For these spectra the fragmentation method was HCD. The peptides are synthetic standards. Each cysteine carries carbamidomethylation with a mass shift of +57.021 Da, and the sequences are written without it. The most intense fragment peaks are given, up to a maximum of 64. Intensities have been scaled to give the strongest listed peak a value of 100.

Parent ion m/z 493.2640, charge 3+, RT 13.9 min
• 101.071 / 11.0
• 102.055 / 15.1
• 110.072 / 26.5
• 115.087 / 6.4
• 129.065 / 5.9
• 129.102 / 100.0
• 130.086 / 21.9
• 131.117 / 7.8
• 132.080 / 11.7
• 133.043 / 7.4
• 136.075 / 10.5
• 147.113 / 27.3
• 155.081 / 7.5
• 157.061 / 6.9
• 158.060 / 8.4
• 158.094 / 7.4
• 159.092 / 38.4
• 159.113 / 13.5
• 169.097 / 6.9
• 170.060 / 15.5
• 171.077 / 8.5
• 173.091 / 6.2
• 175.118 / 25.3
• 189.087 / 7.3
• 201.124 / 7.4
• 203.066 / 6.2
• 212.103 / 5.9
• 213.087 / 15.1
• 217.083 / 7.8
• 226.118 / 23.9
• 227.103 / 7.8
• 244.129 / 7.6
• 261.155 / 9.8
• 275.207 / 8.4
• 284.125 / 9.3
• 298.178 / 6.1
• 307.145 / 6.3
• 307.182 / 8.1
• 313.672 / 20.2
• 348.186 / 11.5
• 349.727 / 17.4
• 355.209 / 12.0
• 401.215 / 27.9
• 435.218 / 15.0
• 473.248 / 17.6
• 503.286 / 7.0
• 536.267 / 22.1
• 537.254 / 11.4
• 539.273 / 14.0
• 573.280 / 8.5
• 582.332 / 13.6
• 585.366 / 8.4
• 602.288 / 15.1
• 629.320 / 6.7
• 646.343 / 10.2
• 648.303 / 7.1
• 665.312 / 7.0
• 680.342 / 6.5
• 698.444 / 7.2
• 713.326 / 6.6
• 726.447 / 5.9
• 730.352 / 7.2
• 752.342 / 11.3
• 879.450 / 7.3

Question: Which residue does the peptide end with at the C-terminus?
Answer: Lysine, K.

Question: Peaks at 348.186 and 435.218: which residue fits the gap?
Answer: The two peaks differ by 87.032; this matches serine (S), residue mass 87.032.

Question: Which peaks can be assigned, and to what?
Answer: 147.113 is y1 +K | 261.155 is y2 +N | 348.186 is y3 +S | 435.218 is y4 +S | 536.267 is y5 +T | 665.312 is y6 +E | 752.342 is y7 +S | 307.182 is b5²⁺ | 726.447 is b6 +L | 129.102 is y1-H2O | 130.086 is y1-NH3 | 244.129 is y2-NH3 | 298.178 is b5-H2O²⁺ | 355.209 is b6-NH3²⁺ | 698.444 is a6 | 102.055 is imm. E | 159.092 is imm. W

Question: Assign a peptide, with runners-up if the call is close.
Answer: WARKALSETSSNK (0.99)